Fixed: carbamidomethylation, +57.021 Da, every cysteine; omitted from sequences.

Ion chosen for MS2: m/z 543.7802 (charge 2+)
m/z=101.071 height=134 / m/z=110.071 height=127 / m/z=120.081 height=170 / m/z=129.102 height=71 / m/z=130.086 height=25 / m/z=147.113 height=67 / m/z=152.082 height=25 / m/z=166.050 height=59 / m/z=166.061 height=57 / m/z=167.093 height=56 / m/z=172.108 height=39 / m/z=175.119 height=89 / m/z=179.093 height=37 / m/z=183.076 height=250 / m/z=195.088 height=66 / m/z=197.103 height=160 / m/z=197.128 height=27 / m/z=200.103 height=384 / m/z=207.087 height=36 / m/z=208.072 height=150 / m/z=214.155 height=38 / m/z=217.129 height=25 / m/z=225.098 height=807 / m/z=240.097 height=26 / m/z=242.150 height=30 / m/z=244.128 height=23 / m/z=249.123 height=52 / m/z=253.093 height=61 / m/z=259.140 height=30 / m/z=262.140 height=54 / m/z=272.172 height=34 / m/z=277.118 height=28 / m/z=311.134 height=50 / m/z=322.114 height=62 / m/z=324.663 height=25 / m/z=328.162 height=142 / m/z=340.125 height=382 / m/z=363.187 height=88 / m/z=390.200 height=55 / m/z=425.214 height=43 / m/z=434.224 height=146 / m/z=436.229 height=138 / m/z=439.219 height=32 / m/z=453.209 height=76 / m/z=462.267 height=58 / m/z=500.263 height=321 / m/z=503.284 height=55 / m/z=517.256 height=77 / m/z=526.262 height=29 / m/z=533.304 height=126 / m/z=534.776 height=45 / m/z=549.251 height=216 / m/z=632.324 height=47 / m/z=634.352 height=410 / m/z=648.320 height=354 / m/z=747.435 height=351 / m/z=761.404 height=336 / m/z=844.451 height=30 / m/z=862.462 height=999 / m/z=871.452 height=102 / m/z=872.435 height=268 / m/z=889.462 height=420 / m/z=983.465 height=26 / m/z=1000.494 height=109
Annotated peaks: {"y1": 175.119, "y4": 462.267, "y5": 533.304, "y6": 634.352, "y7": 747.435, "y8": 862.462, "y9²⁺": 500.263, "b2": 225.098, "b3": 340.125, "b4": 453.209, "y2-NH3": 259.140, "y8-H2O": 844.451, "b2-H2O": 207.087, "b3-H2O": 322.114, "a2": 197.103, "a4": 425.214, "precursor-H2O²⁺": 534.776, "int(HD)": 253.093, "imm(H)": 110.071}
Putative peptide: SHDITASVTR - firm
Modifications: none
Theoretical neutral mass: 1085.5465 Da
Error: -0.6 ppm
Matched intensity: 48%
Backbone bonds with an ion: 7 of 9
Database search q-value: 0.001
Order not shown by the fragments: S7-T9

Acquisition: Enzymatic digestion was performed using trypsin. MS instrument: Orbitrap Exploris 480 | fragmentation: HCD.